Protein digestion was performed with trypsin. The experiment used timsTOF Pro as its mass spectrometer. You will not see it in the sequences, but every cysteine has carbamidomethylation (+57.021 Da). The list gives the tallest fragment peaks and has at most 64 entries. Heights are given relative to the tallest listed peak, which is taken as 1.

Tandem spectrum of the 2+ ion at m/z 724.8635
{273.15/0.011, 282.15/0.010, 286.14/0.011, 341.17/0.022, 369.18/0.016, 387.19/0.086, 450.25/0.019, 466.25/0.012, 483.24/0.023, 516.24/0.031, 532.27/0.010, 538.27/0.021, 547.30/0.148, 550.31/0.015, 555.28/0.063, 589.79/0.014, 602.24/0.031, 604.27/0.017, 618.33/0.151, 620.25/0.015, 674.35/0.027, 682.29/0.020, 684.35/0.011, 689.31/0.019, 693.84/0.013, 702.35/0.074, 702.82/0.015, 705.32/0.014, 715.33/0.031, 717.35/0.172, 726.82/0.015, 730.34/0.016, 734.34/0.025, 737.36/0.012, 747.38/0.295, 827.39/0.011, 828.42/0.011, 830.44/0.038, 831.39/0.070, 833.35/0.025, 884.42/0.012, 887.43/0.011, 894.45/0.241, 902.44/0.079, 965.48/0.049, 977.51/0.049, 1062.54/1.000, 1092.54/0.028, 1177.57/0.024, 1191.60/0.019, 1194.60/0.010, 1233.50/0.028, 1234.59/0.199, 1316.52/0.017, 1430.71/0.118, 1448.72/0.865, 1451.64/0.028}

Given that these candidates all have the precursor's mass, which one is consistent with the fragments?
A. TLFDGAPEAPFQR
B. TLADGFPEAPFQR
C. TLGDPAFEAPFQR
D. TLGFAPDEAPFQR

Answer: C
A count of matched b and y ions gives 9 for A, 9 for B, 16 for C and 10 for D.

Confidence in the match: confident, 99%
Labelled peaks:
m/z 450.25: y_3 +FQR
m/z 547.30: y_4 +P
m/z 618.33: y_5 +A
m/z 747.38: y_6 +E
m/z 894.45: y_7 +F
m/z 965.48: y_8 +A
m/z 483.24: y_8++
m/z 1062.54: y_9 +P
m/z 1177.57: y_10 +D
m/z 1234.59: y_11 +G
m/z 674.35: y_12++ +L
m/z 387.19: b_4
m/z 555.28: b_6 +PA
m/z 702.35: b_7 +F
m/z 831.39: b_8 +E
m/z 902.44: b_9 +A
m/z 730.34: y_6-NH3
m/z 369.18: b_4-H2O
m/z 684.35: b_7-H2O
m/z 884.42: b_9-H2O
m/z 1448.72: precursor
m/z 286.14: internal-LGD
m/z 516.24: internal-PAFEA
Another precursor seems to contribute: EEVDFIIDEANR (2+), giving y_5 604.27, y_6 717.35, y_7 830.44, y_8 977.51, y_9 1092.54, y_10 1191.60